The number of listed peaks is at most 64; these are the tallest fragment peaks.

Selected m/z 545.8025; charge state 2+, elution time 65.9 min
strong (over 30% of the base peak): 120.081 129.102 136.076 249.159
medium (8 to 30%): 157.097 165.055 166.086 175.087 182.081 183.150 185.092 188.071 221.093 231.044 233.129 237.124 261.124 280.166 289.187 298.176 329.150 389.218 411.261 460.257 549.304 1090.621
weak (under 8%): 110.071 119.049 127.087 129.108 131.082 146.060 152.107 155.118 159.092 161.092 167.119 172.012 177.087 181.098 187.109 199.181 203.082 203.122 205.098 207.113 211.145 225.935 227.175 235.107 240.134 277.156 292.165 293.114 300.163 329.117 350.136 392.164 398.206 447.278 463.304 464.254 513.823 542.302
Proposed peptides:
1) SPIIMPYKAA [0.99]
Elemental formula: C51H83N11O13S
Calculated monoisotopic mass: 1089.5893 Da
Precursor mass error: +1.1 ppm
Explained intensity: 31%
Bond coverage: 6 of 9
From protein: Ensconsin (MAP7, Q14244)
Protein positions: 254-263
Residues the ladder does not order: S1-P2, P6-Y7
Assignments: y2 at 161.092; y3 at 289.187; y5 at 549.304; b2 at 185.092; b3 at 298.176; b4 at 411.261; b5 at 542.302; b3-H2O at 280.166; a2 at 157.097; internal PYK at 389.218; internal MPY at 392.164; internal PYKA at 460.257; immonium Y at 136.076

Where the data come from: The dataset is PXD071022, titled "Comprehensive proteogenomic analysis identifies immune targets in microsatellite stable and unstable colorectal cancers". The analysed material came from Homo sapiens. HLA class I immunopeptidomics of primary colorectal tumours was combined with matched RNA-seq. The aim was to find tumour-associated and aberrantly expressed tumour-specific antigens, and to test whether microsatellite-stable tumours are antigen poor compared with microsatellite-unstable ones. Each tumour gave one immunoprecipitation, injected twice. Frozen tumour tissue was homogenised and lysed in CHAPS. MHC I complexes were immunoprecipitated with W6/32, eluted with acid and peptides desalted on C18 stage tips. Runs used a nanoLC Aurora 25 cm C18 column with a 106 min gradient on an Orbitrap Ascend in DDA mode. The sample: material: primary tumor tissue (colon); clinical group: colorectal adenocarcinoma; extract: HLA class I peptides (W6/32 immunoprecipitation). These peptides were analyzed without prior protease digestion. The mass spectrometer was Orbitrap Ascend.